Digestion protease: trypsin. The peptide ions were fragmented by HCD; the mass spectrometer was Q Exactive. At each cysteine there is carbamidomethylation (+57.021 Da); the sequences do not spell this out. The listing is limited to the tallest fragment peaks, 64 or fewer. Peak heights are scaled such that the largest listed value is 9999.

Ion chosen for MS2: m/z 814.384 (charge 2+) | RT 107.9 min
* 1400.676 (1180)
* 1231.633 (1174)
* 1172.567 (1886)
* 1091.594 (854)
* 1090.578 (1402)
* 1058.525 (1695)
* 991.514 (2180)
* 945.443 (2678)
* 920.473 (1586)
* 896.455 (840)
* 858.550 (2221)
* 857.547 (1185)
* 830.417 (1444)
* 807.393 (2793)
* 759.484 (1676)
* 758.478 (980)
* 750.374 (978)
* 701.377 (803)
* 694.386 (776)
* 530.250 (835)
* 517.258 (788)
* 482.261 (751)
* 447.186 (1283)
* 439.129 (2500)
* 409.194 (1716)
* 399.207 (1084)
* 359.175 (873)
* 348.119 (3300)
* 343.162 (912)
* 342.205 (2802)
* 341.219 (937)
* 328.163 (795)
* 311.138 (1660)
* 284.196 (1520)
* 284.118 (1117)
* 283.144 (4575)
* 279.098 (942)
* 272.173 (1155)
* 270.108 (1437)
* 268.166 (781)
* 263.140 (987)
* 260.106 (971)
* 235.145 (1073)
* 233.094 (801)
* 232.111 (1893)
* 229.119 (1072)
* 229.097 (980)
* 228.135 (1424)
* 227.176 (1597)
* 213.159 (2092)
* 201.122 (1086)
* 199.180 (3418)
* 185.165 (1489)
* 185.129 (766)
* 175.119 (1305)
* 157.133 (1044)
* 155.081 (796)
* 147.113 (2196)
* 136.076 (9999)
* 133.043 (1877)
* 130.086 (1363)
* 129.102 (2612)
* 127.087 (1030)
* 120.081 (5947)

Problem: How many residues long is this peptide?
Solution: Residue count: 14.

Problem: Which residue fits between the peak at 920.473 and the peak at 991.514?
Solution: The difference is 71.041, which corresponds to alanine (A), residue mass 71.037.

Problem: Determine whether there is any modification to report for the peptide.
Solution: Modifications to report: none.

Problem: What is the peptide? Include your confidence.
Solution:
1. YDCVVAIGPMIMMK (0.90)

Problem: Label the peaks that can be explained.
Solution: 136.076 = immonium Y, 807.393 = y7, 129.102 = y1-H2O, 439.129 = b3, 147.113 = y1, 991.514 = y9, 133.043 = immonium C(cam), 409.194 = y3, 920.473 = y8, 284.196 = VAI internal, 1090.578 = y10, 130.086 = y1-NH3, 399.207 = IGPM internal, 750.374 = y6, 279.098 = b2, 341.219 = VAIG internal, 359.175 = CVV internal, 268.166 = IGP internal

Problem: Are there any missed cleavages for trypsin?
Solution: It has none.